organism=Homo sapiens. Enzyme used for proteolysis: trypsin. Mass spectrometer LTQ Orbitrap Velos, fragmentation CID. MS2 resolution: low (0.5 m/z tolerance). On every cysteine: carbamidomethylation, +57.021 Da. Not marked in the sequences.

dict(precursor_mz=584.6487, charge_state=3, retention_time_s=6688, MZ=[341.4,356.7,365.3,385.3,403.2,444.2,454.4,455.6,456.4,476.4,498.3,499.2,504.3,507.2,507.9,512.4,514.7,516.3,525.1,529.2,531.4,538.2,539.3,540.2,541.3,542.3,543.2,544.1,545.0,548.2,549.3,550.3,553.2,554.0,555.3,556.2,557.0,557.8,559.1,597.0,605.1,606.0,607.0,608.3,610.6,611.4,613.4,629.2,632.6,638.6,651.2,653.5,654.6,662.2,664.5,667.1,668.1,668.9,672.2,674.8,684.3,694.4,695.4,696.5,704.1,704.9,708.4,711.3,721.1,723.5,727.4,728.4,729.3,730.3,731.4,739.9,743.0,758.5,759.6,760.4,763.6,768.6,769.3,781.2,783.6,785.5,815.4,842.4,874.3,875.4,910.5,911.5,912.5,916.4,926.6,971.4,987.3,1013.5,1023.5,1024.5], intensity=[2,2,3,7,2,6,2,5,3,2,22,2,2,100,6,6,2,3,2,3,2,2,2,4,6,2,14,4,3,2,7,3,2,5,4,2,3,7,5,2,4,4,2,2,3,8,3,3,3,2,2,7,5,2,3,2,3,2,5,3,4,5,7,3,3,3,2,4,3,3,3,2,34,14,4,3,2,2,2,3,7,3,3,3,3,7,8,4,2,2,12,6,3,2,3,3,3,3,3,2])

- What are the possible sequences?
  LIQQVAQEIWVCEK(+8)
Conf.: 0.99

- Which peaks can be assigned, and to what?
  y3 = 444.2, y4 = 543.2, y4 13C = 544.1, b6 = 653.5, y5 = 729.3, y5 13C = 730.3, y6 = 842.4, b8 = 910.5, b8 13C = 911.5, b9 = 1023.5, b9 13C = 1024.5

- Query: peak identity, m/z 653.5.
  At m/z 653.5 the ion is b6, which denotes the first 6 residues (LIQQVA), charge 1+.

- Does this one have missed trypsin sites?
  None.

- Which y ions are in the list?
  y3, y4, y5 and y6.

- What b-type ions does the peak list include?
  b6, b8 and b9.